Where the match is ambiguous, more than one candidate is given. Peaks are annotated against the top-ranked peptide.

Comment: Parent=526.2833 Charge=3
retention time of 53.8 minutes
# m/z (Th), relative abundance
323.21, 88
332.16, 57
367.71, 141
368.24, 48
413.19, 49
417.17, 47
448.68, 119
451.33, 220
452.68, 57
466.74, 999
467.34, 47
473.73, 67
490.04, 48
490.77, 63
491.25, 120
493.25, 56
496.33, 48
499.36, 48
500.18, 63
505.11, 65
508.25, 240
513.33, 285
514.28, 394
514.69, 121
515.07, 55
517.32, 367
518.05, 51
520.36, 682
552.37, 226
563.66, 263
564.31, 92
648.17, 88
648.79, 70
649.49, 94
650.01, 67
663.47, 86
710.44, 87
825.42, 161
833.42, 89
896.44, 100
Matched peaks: 367.71 y4-H2O++, 413.19 b4++, 448.68 b5++, 451.33 y1+, 508.25 y6++, 513.33 b6++, 520.36 precursor-H2O+++, 552.37 y2+, 663.47 y3-H2O+, 710.44 b3+, 825.42 b4+, 896.44 b5+
Best candidate: (+304.21)-EEFDAETK(+304.21), 99%
Molecular formula: C57[13C]14H111N11[15N]4O24
Calculated monoisotopic mass: 1575.8277 Da
Mass error: +0.2 ppm
Share of listed intensity explained: 40%
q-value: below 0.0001
Protein match: Trigger factor (tig, A0ABY3WR90)
Measured neutral mass: 1575.828 Da

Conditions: The biological material was derived from Streptomyces formicae. Recorded for this sample: material: whole-cell biomass; medium: SFM agar; time: 5 days growth. The proteins underwent trypsin digestion. Instrument and fragmentation method: Orbitrap Eclipse, CID. The fragment scans are low resolution (about ±0.5 m/z).